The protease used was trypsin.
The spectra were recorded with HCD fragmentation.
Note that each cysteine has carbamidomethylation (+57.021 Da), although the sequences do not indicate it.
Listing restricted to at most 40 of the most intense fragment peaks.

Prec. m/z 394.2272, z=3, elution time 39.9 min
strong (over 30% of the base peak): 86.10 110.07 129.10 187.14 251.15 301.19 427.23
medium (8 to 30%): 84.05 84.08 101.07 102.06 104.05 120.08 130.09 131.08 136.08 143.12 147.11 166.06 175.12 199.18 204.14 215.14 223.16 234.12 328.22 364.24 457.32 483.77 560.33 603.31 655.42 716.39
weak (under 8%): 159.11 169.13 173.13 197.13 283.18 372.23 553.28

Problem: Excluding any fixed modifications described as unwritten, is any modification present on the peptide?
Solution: The answer is no.

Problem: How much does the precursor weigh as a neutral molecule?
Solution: Taking the proton mass 1.00728 off the m/z and then multiplying by 3 gives 1179.660 Da.

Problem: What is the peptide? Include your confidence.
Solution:
* TLLHLGSSAPGK | 0.99

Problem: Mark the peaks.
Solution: imm L/I at 86.10; a2 at 187.14; y3 at 301.19; internal LH at 251.15; imm H at 110.07; y9++ at 427.23; y1-H2O at 129.10; y1 at 147.11; y7 at 603.31; y8 at 716.39; imm K-NH3 at 84.08; internal LLH at 364.24; y1-NH3 at 130.09; internal LH-CO at 223.16; y2 at 204.14; b2 at 215.14; y10++ at 483.77; b2-H2O at 197.13; y3-H2O at 283.18

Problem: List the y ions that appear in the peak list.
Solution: y1, y2, y3, y7, y8, y9 and y10.

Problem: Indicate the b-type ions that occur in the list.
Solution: b2.

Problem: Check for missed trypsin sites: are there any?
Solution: Count: 0.

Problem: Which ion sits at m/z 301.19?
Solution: The identity of the m/z 301.19 peak is y3: the last 3 residues (PGK), charge 1+.